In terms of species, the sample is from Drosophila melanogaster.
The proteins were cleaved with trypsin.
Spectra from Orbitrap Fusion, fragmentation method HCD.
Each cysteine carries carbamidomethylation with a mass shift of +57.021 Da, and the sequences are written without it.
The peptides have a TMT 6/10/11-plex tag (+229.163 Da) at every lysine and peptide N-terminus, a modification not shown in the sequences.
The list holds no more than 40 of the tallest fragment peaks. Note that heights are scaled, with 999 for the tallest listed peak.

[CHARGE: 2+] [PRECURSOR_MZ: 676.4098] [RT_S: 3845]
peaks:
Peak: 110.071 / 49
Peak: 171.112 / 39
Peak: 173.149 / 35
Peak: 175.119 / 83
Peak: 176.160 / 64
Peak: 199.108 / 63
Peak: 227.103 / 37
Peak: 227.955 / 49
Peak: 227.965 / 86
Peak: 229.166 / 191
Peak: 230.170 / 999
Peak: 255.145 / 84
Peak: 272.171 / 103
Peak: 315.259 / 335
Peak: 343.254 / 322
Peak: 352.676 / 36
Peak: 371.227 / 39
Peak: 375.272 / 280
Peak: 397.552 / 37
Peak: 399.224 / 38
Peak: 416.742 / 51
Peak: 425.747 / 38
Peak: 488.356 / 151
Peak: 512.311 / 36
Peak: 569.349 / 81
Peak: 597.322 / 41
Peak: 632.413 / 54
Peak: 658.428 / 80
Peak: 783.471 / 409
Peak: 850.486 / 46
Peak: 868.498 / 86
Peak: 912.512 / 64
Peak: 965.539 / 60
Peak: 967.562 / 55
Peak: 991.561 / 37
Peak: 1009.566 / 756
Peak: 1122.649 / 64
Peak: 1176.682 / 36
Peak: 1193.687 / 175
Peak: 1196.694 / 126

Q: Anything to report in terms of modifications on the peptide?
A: Negative.

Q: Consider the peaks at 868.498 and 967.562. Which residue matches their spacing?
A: For a gap of 99.064, the match is valine (V), with residue mass 99.068.

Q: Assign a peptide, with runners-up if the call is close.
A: {"LPEPTTVLPR": "near certain"}

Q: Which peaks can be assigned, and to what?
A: 171.112 [internal PT-CO]; 175.119 [y1]; 199.108 [internal PT]; 227.103 [internal PE]; 230.170 [cleaved tag]; 255.145 [y2-NH3]; 272.171 [y2]; 315.259 [a1]; 343.254 [b1]; 399.224 [internal PTTV]; 512.311 [internal PTTVL]; 569.349 [b3]; 783.471 [y7]; 850.486 [b6-H2O]; 868.498 [b6]; 912.512 [y8]; 967.562 [b7]; 991.561 [y9-H2O]; 1009.566 [y9]

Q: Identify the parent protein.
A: Ribosome biogenesis regulatory protein (CG32409, Q8MR24), residues 100 to 109; the same sequence is also encoded elsewhere (other genes: 1).

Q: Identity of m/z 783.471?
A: The ion y7 accounts for m/z 783.471: the last 7 residues (PTTVLPR), charge 1+.

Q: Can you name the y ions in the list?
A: y1, y2, y7, y8 and y9.